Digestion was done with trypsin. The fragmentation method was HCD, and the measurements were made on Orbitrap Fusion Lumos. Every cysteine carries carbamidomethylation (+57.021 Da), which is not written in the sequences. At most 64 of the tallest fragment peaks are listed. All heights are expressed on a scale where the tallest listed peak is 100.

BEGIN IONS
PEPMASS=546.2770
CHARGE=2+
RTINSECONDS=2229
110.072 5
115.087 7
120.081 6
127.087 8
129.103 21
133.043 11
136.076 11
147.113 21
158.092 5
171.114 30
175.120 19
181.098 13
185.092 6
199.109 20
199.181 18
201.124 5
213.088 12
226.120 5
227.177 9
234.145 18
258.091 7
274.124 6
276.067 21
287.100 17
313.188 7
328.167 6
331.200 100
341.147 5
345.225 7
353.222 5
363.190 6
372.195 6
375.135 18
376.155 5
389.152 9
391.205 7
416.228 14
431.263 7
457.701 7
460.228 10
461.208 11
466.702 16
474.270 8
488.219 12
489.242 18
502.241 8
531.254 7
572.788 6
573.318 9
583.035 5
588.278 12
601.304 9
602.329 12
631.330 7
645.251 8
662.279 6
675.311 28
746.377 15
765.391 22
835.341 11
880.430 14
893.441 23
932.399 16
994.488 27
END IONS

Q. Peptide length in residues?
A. 10 residues.

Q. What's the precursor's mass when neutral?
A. The value is 1090.539 Da, the product of (m/z − 1.00728) and 2.

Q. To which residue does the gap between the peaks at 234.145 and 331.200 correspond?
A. Observed difference: 97.055. Matching residue: proline (P). Residue mass: 97.053.

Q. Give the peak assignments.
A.
147.113 → y1 +K
234.145 → y2 +S
331.200 → y3 +P
746.377 → y7
893.441 → y8 +F
994.488 → y9 +T
199.109 → b2 +PT
461.208 → b4 +FD
662.279 → b6 +NS
129.103 → y1-H2O
313.188 → y3-H2O
489.242 → y9-NH3++
181.098 → b2-H2O
328.167 → b3-H2O
645.251 → b6-NH3
171.114 → a2
185.092 → internal PS
120.081 → Imm-F

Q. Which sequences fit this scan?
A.
- PTFDNSVPSK | 99%